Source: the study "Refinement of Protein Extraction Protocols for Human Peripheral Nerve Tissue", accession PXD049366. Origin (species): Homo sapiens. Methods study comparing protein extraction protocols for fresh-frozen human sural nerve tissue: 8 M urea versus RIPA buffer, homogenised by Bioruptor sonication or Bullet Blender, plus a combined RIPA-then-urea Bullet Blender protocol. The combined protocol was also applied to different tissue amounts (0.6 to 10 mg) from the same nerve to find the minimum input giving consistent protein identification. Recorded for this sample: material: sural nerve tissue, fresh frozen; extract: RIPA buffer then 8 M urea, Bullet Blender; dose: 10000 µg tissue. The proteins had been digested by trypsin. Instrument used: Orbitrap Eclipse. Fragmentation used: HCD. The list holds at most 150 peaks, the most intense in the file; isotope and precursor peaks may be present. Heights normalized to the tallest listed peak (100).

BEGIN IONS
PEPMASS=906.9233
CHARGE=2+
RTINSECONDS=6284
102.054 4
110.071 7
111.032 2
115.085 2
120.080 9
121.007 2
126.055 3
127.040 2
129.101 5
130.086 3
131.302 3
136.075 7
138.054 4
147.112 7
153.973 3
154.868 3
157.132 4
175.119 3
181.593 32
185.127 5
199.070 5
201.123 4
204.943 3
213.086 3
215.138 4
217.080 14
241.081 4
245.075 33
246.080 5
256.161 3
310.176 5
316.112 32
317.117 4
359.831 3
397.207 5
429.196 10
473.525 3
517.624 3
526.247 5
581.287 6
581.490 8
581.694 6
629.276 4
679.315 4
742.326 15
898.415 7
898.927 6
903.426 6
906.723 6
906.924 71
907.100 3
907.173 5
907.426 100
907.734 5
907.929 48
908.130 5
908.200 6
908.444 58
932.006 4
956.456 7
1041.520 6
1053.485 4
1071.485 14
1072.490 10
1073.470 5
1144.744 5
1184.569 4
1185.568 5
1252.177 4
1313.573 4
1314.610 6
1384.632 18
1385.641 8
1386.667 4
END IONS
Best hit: DEAIAELDTLSEESYK (very strong)
Modifications: none
Chemical formula: C77H121N17O33
Monoisotopic mass: 1811.8313 Da
Mass error: +0.4 ppm
Termini: one end was not made by the enzyme
Order taken from the database: D1-E2, A5-E6, T9-L10, S11-E12
Assignments:
| m/z | ion |
|---|---|
| 102.054 | Imm-E |
| 129.101 | y1-H2O |
| 130.086 | y1-NH3 |
| 136.075 | Imm-Y |
| 147.112 | y1 |
| 157.132 | AI-CO internal |
| 185.127 | AI internal |
| 201.123 | LS internal |
| 215.138 | TL internal |
| 217.080 | a2 |
| 245.075 | b2 |
| 246.080 | b2 iso1 |
| 310.176 | y2 |
| 316.112 | b3 |
| 317.117 | b3 iso1 |
| 397.207 | y3 |
| 429.196 | b4 |
| 526.247 | y4 |
| 629.276 | b6 |
| 742.326 | y6 |
| 898.415 | p-NH3(2+) |
| 906.924 | p(2+) |
| 907.426 | p(2+) iso1 |
| 907.929 | p(2+) iso2 |
| 956.456 | y8 |
| 1053.485 | y9-H2O |
| 1071.485 | y9 |
| 1072.490 | y9 iso1 |
| 1184.569 | y10 |
| 1185.568 | y10 iso1 |
| 1384.632 | y12 |
| 1385.641 | y12 iso1 |